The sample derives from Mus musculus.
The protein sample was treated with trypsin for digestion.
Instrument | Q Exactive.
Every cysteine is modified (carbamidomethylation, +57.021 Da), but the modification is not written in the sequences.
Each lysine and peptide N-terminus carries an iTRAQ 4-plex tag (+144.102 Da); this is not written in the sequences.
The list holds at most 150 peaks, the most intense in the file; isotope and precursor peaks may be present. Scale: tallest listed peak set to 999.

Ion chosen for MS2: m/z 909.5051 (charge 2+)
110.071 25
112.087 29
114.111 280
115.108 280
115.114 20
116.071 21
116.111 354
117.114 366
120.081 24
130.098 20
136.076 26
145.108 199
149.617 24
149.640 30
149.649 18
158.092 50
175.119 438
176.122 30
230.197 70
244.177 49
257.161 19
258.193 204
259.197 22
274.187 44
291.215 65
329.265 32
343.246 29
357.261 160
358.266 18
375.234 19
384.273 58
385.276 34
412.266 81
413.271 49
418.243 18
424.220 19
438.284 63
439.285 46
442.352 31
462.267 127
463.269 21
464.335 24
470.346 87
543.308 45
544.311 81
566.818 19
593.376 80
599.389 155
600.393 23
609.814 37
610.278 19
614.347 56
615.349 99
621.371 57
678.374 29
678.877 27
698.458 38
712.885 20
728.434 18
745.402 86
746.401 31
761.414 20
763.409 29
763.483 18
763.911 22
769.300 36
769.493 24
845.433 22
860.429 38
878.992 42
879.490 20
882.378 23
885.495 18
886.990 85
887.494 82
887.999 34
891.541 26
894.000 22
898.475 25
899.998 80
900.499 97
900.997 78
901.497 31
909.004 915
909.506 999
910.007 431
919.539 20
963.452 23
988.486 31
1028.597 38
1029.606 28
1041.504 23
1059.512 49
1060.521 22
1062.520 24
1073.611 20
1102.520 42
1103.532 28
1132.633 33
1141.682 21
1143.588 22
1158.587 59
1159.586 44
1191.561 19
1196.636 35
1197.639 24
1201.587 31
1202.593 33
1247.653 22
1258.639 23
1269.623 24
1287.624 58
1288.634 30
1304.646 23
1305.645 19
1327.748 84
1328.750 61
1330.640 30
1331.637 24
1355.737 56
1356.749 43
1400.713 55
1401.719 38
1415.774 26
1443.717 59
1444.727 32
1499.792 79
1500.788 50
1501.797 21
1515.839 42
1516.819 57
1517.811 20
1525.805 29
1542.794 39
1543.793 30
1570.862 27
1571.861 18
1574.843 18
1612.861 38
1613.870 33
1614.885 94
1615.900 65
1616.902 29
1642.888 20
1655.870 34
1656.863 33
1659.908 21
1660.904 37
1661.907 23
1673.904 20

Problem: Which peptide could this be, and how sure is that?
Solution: VVLDDKDYFLFR
Certainty: 99%

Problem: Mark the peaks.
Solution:
112.09: imm(R-NH3)
114.11: tag reporter
115.11: tag reporter
115.11: tag reporter
116.11: tag reporter
117.11: tag reporter
120.08: imm(F)
136.08: imm(Y)
145.11: cleaved tag
158.09: y1-NH3
175.12: y1
176.12: y1 iso1
244.18: b1
343.25: b2
418.24: y3-NH3
566.82: y7²⁺
745.40: y5
746.40: y5 iso1
860.43: y6
900.50: prec-H2O²⁺
901.00: prec-H2O²⁺ iso1
901.50: prec-H2O²⁺ iso2
909.51: prec²⁺
910.01: prec²⁺ iso1
1073.61: b7
1132.63: y7
1247.65: y8
1574.84: y11

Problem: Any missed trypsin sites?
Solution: Missed cleavage count: 1; located after K6.